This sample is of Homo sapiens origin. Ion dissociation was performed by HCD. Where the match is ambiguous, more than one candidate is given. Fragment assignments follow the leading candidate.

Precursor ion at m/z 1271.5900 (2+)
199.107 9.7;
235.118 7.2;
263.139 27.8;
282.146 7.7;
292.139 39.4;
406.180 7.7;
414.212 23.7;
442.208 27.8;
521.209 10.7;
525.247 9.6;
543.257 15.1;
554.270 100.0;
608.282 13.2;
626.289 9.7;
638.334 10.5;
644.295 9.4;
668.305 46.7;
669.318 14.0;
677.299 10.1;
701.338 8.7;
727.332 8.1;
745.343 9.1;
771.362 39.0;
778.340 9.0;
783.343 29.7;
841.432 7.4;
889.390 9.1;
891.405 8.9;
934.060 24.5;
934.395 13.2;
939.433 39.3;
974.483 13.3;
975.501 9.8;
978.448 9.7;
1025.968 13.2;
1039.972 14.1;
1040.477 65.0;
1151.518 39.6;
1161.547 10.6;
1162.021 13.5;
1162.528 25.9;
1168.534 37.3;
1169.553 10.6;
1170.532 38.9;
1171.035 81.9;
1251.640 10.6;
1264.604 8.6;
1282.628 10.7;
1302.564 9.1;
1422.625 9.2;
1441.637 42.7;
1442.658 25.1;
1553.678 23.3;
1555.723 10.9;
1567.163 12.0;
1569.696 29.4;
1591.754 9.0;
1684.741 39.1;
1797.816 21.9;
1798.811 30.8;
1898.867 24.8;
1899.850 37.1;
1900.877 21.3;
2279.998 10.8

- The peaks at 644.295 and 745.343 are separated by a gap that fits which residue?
  The step is 101.048; threonine (T) has residue mass 101.048 and matches it.

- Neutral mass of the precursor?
  It comes to 2541.165 Da, via (m/z − 1.00728) × 2.

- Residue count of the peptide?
  Residue count: 23.

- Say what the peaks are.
  263.139 y2 +PF, 554.270 y5 +PGH, 668.305 y6 +N, 783.343 y7 +D, 939.433 y9 +GV, 1040.477 y10 +T, 1168.534 y11 +Q, 1441.637 y13 +C[Carbamidomethyl]I, 1569.696 y14 +Q, 1684.741 y15 +D, 1797.816 y16 +L, 1898.867 y17 +T, 1170.532 y21^2, 644.295 b6, 745.343 b7 +T, 2279.998 b21, 1151.518 y11-NH3, 1264.604 y12-NH3, 1161.547 y21-H2O^2, 1162.021 y21-NH3^2, 282.146 b3-H2O, 626.289 b6-H2O, 727.332 b7-H2O, 199.107 int TP, 235.118 int HP, 292.139 int PGH, 406.180 int NPGH, 442.208 int PTGW, 543.257 int PTGWT, 1162.528 y21-NH3^2 M+1, 1171.035 y21^2 M+1, 1798.811 y16 M+1

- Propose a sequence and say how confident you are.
  TTPTGWTLDQC[Carbamidomethyl]IQTGVDNPGHPF
Conf.: confident
Runners-up: n/a

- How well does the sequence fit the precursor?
  Theoretical m/z 1271.5870; mass error +2.4 ppm.